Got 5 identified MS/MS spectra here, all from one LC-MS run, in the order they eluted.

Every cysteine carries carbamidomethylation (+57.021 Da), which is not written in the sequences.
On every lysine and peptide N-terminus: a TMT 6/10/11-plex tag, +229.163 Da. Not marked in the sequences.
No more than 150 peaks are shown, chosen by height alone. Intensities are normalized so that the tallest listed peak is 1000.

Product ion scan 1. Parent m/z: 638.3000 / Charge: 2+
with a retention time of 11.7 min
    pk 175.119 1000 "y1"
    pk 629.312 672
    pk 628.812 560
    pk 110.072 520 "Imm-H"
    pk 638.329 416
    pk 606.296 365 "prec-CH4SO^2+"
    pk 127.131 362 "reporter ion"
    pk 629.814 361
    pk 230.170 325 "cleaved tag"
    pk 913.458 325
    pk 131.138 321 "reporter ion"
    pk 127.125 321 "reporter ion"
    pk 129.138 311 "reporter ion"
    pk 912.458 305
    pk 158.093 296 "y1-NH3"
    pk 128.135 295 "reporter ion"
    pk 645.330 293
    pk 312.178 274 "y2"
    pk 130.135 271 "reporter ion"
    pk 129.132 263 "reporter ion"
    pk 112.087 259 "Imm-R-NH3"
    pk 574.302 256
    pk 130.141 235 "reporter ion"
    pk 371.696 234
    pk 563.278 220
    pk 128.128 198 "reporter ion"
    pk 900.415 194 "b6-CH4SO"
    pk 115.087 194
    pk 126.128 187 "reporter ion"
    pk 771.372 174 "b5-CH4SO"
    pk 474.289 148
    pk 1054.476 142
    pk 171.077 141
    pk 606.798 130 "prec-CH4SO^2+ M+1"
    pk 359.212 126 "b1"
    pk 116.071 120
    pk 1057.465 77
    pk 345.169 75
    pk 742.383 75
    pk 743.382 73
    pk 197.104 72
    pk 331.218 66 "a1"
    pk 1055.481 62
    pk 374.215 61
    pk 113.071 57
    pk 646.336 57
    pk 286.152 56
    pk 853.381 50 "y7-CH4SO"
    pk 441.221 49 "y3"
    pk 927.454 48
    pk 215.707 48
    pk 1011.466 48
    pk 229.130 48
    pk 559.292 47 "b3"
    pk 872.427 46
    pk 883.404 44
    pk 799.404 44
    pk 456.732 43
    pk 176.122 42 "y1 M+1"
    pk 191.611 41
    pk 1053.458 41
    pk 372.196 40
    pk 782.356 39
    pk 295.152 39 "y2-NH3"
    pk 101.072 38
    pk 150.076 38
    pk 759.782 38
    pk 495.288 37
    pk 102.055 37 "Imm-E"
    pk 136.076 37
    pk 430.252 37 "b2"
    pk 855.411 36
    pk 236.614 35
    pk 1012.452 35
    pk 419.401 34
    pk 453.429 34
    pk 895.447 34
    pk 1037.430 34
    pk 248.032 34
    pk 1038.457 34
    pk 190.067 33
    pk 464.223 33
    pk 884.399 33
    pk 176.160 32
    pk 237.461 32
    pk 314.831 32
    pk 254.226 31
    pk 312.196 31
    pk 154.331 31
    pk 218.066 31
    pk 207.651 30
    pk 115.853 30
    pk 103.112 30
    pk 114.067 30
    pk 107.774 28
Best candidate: EAEM[Oxidation]EEHR [firm]
Precursor mass error: +7.1 ppm; Explained intensity: 51%; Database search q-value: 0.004; Measured neutral mass: 1274.585 Da

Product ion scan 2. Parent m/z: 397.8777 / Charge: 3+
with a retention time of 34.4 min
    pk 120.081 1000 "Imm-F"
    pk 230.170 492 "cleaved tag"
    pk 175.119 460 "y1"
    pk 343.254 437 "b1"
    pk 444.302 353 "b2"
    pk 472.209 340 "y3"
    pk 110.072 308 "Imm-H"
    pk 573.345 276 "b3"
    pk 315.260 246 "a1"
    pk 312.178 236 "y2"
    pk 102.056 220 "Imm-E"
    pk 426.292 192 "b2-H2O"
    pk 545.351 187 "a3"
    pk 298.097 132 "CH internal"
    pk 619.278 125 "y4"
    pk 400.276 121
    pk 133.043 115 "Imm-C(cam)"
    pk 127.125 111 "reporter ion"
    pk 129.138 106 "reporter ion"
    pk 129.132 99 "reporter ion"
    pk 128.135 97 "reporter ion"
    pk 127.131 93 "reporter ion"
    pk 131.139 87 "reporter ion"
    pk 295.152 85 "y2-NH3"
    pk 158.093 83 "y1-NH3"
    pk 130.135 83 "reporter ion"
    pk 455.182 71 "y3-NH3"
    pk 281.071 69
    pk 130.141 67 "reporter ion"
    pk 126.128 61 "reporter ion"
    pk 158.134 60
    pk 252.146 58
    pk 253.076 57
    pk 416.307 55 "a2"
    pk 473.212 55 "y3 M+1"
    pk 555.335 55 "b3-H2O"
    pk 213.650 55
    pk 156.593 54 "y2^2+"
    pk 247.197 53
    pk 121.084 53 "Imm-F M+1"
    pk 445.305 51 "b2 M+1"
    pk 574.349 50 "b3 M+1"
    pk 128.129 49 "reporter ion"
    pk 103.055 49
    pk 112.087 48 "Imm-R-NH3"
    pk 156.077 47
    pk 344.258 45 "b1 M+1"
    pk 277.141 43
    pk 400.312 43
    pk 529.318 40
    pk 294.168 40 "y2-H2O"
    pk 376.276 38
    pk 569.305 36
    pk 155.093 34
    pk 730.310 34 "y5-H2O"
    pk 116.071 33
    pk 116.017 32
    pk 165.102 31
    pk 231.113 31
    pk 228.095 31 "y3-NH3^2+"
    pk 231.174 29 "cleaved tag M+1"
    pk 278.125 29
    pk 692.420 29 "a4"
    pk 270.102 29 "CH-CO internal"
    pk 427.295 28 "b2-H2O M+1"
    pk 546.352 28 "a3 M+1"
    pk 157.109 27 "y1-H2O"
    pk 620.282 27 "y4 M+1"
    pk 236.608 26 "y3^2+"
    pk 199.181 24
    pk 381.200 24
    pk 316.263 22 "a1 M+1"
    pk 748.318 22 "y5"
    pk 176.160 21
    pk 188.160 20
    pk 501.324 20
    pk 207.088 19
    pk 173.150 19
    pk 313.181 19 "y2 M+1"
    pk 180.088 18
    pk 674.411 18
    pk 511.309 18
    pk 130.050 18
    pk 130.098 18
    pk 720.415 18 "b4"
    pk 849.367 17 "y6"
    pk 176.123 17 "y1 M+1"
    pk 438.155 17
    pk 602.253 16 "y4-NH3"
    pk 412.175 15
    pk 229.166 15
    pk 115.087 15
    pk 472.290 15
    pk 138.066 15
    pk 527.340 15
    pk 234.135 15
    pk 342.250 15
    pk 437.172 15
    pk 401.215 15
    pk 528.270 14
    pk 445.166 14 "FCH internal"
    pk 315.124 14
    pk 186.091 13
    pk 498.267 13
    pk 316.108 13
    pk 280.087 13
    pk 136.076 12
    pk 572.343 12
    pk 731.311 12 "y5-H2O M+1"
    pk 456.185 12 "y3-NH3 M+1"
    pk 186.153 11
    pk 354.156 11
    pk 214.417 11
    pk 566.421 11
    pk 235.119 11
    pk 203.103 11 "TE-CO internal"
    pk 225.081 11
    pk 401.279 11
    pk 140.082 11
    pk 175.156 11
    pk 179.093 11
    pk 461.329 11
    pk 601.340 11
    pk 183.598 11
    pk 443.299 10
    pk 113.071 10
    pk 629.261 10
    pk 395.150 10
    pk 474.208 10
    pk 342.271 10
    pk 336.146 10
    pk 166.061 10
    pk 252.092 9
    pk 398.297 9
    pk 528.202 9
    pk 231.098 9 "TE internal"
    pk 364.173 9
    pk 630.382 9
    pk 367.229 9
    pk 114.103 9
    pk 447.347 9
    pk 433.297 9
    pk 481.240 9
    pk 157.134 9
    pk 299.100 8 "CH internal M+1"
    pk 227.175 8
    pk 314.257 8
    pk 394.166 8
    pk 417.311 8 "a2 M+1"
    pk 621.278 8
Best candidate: ITEFCHR [firm]
Precursor mass error: +3.6 ppm; Explained intensity: 80%; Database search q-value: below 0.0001; Measured neutral mass: 1190.611 Da

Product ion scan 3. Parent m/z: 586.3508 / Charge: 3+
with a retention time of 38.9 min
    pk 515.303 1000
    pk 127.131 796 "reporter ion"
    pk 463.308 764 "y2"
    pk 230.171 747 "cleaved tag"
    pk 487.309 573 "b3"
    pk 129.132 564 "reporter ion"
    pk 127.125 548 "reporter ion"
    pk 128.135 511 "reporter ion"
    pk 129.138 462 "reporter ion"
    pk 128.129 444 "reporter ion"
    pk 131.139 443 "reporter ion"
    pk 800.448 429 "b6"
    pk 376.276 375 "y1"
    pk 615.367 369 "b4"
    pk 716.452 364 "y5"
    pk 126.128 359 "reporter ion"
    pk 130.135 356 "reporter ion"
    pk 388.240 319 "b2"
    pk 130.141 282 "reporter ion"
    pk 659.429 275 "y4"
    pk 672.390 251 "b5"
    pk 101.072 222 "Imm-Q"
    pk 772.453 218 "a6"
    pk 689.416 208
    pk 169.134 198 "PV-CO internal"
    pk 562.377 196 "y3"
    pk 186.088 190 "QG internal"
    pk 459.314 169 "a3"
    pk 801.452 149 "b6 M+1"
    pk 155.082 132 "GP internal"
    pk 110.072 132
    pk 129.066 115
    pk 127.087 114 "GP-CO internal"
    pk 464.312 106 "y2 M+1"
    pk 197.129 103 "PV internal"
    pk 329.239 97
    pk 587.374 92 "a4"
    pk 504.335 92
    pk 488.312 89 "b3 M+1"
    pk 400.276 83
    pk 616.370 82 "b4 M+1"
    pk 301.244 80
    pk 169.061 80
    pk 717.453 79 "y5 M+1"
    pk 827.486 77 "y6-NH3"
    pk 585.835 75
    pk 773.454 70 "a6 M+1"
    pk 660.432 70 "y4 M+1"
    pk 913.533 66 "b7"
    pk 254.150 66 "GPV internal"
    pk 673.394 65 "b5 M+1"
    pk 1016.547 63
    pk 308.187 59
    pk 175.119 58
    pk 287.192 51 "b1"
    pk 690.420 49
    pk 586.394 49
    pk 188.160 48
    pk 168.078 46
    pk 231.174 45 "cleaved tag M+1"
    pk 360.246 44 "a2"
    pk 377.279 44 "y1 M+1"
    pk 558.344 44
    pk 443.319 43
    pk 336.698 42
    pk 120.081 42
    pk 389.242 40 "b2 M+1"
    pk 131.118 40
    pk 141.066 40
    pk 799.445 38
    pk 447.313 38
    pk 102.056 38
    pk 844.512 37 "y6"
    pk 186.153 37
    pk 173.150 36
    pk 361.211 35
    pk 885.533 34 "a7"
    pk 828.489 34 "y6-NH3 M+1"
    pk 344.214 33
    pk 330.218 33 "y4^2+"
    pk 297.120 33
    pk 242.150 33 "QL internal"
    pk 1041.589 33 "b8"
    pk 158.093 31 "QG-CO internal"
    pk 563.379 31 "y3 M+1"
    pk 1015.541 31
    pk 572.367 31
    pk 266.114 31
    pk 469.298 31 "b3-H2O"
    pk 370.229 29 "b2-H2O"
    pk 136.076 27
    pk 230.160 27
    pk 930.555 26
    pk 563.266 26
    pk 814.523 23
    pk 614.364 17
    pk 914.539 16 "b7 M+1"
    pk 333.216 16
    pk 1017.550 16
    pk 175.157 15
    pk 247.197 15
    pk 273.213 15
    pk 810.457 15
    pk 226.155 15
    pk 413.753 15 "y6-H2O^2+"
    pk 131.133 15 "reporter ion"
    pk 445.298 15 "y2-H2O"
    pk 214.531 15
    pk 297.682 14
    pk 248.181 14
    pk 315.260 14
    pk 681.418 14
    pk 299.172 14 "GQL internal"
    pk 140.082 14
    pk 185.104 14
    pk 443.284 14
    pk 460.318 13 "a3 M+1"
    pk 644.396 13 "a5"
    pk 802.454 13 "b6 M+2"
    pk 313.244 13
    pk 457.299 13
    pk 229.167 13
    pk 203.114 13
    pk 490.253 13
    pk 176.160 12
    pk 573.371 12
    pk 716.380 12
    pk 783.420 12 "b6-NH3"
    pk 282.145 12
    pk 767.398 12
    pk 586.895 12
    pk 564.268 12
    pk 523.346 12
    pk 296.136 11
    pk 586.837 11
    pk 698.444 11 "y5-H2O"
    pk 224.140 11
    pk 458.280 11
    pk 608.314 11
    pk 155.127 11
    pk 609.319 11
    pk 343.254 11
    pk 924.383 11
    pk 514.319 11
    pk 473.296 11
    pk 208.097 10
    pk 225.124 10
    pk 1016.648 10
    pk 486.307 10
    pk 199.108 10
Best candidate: GTVQGQLQGPVSK [firm]
Precursor mass error: +3.2 ppm; Explained intensity: 77%; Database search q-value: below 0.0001; Measured neutral mass: 1756.031 Da

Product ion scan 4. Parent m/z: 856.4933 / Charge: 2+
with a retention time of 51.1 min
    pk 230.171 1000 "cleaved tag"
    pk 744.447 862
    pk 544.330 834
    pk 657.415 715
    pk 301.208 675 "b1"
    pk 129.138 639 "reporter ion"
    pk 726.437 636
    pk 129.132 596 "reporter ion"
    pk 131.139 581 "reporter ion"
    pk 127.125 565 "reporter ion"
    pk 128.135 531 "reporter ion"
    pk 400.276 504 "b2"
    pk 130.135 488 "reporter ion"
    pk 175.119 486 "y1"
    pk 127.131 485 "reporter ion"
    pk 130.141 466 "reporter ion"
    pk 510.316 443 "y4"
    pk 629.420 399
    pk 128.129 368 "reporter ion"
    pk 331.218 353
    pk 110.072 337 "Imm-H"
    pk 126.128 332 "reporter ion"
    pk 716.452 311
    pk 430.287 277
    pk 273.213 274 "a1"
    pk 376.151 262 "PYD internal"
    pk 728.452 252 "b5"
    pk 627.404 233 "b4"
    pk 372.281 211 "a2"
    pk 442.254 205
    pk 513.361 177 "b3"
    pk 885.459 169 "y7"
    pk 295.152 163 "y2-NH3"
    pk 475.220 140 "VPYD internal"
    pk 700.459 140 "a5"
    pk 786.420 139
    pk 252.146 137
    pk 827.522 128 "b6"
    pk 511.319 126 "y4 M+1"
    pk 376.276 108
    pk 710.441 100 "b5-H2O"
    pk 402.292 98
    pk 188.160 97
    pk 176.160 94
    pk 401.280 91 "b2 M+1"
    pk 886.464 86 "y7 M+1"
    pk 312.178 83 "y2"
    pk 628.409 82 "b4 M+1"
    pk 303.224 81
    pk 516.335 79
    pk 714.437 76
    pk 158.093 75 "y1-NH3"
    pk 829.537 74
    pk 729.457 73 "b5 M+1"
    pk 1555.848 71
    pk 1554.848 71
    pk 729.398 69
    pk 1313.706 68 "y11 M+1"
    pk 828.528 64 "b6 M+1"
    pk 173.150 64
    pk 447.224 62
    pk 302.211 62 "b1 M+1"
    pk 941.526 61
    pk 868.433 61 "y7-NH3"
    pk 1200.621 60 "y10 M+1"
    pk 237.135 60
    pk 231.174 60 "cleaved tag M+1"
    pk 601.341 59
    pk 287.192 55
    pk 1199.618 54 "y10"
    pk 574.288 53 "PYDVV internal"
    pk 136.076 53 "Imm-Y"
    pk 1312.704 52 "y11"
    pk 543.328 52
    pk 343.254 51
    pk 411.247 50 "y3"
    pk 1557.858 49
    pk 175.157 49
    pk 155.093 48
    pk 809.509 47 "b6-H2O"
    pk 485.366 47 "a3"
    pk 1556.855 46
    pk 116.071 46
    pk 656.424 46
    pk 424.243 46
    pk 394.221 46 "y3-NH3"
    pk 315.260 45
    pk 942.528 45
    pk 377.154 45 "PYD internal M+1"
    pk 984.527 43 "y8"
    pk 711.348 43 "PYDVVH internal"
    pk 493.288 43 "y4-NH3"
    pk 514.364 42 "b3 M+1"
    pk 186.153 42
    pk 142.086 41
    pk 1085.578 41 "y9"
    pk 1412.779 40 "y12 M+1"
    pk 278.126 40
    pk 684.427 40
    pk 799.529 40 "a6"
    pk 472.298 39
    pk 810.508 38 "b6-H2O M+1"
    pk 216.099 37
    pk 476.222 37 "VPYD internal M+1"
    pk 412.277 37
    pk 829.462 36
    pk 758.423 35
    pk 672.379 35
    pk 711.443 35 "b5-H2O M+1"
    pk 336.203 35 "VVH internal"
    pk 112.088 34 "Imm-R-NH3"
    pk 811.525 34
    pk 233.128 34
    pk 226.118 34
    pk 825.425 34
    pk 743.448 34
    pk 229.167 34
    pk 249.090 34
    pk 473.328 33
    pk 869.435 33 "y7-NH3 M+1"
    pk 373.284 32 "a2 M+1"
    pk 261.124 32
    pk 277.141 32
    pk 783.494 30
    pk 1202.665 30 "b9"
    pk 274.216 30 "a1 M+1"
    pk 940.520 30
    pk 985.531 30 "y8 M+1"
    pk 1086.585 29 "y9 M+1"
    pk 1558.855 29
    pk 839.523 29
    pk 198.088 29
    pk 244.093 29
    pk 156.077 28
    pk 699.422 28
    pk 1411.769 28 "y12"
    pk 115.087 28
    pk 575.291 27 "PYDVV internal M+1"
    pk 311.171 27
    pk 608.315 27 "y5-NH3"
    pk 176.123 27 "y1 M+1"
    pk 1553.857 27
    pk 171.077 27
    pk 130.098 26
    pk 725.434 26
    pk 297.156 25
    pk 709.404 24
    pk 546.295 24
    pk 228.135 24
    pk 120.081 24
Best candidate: AVINTVPYDVVHR [firm]
Precursor mass error: +5.9 ppm; Explained intensity: 62%; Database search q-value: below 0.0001; Measured neutral mass: 1710.972 Da

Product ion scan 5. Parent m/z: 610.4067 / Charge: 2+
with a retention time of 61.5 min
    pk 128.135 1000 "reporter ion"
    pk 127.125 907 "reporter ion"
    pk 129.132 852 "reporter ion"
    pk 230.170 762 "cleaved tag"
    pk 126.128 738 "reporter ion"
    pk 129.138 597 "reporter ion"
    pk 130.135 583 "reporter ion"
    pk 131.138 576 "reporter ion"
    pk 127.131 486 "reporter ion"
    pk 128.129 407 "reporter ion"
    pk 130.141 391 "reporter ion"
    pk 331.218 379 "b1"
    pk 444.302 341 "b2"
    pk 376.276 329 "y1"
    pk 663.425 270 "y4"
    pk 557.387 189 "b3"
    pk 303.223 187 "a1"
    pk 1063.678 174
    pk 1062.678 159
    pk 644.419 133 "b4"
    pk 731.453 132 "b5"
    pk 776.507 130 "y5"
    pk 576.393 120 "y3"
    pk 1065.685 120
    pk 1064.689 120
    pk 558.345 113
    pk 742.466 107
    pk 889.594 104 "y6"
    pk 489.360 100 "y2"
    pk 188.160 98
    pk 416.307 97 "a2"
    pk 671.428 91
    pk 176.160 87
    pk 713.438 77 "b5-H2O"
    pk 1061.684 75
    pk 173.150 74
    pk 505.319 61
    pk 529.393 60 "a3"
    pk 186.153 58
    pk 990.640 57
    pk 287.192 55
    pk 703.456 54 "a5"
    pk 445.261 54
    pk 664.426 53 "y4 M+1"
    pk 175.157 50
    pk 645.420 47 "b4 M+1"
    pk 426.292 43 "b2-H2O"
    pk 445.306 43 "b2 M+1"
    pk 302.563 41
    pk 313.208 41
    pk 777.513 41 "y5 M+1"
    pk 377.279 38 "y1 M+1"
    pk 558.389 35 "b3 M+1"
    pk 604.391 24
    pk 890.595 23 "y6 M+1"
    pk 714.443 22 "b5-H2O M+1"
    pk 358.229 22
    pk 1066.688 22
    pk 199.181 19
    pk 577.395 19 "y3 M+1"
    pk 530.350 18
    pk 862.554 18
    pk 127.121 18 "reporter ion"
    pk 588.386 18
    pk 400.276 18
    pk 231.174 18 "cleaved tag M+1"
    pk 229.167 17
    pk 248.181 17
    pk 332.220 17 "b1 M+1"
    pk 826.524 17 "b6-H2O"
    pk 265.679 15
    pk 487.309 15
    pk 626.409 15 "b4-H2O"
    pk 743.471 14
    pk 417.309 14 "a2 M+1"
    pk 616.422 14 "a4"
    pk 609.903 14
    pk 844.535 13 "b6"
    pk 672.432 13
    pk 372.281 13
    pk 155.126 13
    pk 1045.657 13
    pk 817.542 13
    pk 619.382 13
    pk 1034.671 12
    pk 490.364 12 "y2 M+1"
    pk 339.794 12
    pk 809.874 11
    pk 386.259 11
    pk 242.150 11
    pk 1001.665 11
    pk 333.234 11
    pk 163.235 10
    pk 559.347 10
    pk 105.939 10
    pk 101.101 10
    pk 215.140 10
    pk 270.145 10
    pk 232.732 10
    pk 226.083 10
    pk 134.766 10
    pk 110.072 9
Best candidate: TLLSSLK [firm]
Precursor mass error: +2.9 ppm; Explained intensity: 83%; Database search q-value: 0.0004; Measured neutral mass: 1218.799 Da
Likely co-fragmented peptide: QSILAIQNEVEK/3 at m/z 610.70, with b2 445.261, y2 505.319, b3 558.345, y3 604.391, b4 671.428, b5 742.466

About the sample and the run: The sample originates from Mus musculus. Peptides were produced with trypsin as the protease. These spectra were measured on Q Exactive HF.